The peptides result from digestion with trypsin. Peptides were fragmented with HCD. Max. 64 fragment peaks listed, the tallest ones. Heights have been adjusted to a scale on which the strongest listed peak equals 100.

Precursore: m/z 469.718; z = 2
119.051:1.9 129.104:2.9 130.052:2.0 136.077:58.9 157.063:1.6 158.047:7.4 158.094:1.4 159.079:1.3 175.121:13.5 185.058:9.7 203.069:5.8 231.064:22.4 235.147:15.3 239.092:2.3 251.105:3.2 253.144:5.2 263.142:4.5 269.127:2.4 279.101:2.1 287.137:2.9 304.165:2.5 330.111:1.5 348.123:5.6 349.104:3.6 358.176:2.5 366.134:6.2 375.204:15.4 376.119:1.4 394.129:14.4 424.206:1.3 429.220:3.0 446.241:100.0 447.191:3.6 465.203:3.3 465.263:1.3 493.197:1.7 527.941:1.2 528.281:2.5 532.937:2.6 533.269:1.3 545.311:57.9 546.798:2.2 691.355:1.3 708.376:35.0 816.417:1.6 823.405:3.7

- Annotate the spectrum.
  y1 +R 175.12 | y2 +E 304.17 | y3 +A 375.20 | y4 +A 446.24 | y5 +V 545.31 | y6 +Y 708.38 | y7 +D 823.41 | b2 +N(deam)D 231.06 | b3 +Y 394.13 | b4 +V 493.20 | y1-NH3 158.09 | y2-NH3 287.14 | y3-NH3 358.18 | y5-NH3 528.28 | y6-NH3 691.36 | b3-H2O 376.12 | a2 203.07 | a3 366.13 | a4 465.20 | internal-YV-CO 235.15 | internal-DY-CO 251.11 | internal-YV 263.14 | internal-DY 279.10 | Imm-Y 136.08

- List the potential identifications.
  N(deam)DYVAAER
Confidence in the match: 99%
Could also be: n/a

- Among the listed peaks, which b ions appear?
  b2, b3 and b4.

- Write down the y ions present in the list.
  y1, y2, y3, y4, y5, y6 and y7.

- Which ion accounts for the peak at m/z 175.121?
  m/z 175.121 is assigned as y1, that is, the last residue (R), charge 1+.